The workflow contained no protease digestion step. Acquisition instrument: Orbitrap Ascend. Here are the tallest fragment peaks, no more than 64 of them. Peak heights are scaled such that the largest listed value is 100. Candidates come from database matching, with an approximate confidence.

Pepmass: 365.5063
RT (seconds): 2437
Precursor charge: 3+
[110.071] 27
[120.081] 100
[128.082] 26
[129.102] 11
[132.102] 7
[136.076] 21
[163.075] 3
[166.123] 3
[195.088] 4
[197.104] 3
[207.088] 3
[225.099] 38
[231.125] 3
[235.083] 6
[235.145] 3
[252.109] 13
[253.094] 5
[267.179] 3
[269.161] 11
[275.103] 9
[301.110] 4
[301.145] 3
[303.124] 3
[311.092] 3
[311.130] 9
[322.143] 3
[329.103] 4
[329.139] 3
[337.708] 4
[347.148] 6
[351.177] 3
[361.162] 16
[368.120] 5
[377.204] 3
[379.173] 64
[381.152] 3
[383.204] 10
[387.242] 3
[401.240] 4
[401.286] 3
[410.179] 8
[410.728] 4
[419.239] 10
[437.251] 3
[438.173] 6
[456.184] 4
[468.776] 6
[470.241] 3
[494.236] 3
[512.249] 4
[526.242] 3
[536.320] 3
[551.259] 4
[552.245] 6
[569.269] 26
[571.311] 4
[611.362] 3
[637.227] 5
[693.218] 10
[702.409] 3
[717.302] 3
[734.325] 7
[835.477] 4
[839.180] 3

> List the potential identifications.
HSPGFGENHL
How sure: near certain

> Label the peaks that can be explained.
immonium H	110.071
immonium F	120.081
y1	132.102
a2	197.104
b2-H2O	207.088
b2	225.099
int(NH)	252.109
y2	269.161
a4	351.177
b4-H2O	361.162
b4	379.173
int(ENH)	381.152
y3	383.204
int(GENH)	438.173
y4-H2O	494.236
y4	512.249
b5	526.242
y5-H2O	551.259
y5-NH3	552.245
y5	569.269

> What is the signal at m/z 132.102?
Peak m/z 132.102 -> y1: the last residue (L), charge 1+.

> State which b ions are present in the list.
b2, b4 and b5.

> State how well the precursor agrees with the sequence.
The expected m/z is 365.5053, making the error +2.7 ppm.